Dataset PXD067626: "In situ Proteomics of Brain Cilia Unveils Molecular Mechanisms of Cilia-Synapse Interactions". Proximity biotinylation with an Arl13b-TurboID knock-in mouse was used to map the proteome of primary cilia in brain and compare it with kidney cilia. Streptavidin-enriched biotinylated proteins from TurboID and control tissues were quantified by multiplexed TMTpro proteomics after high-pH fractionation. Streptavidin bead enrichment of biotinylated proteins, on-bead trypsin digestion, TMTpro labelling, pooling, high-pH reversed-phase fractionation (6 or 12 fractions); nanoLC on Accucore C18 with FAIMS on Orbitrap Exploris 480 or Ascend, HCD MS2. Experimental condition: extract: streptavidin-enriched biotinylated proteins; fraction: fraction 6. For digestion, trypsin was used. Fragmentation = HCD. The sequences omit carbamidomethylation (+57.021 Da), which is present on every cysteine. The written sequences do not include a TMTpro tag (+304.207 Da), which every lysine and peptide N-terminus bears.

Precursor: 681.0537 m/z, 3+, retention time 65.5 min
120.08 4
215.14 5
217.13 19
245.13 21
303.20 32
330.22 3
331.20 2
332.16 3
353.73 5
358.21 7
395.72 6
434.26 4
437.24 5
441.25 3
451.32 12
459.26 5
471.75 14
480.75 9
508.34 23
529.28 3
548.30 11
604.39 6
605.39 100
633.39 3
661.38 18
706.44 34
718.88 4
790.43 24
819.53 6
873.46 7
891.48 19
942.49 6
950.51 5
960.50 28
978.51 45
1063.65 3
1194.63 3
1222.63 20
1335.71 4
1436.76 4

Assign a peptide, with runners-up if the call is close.
1. ENLETSPFITPGK [99%]

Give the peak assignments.
120.08 (imm F), 215.14 (IT internal), 217.13 (PF-CO internal), 245.13 (PF internal), 303.20 (y3^2+), 332.16 (SPF internal), 353.73 (y4^2+), 358.21 (PFI internal), 434.26 (b1), 451.32 (y1), 459.26 (PFIT internal), 508.34 (y2), 548.30 (b2), 605.39 (y3), 633.39 (a3), 661.38 (b3), 706.44 (y4), 790.43 (b4), 819.53 (y5), 873.46 (b5-H2O), 891.48 (b5), 950.51 (a6), 960.50 (b6-H2O), 978.51 (b6), 1063.65 (y7), 1194.63 (a8), 1222.63 (b8), 1335.71 (b9), 1436.76 (b10)